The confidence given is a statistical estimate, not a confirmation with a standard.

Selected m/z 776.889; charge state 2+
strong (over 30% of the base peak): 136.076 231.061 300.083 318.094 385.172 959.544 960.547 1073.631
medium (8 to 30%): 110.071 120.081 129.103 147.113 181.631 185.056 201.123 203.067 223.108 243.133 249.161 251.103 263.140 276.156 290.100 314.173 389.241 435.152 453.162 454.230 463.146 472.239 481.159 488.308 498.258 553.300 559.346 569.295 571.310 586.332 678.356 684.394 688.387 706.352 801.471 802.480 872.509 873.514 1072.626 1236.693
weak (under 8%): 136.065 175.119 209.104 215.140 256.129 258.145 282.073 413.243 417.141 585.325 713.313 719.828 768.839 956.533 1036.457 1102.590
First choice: DDSYLSALEAVLEK, 99%
Intensity explained: 50% | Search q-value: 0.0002
Peak labels: y1-H2O at 129.103 | imm(Y) at 136.076 | y1 at 147.113 | internal-LS at 201.123 | a2 at 203.067 | internal-LE-CO at 215.140 | internal-SY-CO at 223.108 | b2 at 231.061 | internal-LE at 243.133 | internal-SY at 251.103 | y2-H2O at 258.145 | y2 at 276.156 | a3 at 290.100 | b3-H2O at 300.083 | internal-ALE at 314.173 | b3 at 318.094 | y3 at 389.241 | internal-LEAV at 413.243 | a4 at 453.162 | b4-H2O at 463.146 | b4 at 481.159 | y4 at 488.308 | y5 at 559.346 | y6 at 688.387 | y7 at 801.471 | y8 at 872.509 | y9 at 959.544 | y10 at 1072.626

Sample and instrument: The biological material was derived from Arabidopsis thaliana. The sample: genotype: DCS3 overexpression (HA tag); treatment: immunoprecipitation bait DCS3 (HA tag). Enzyme: trypsin. The measurements used Orbitrap Fusion as the mass spectrometer and HCD for fragmentation.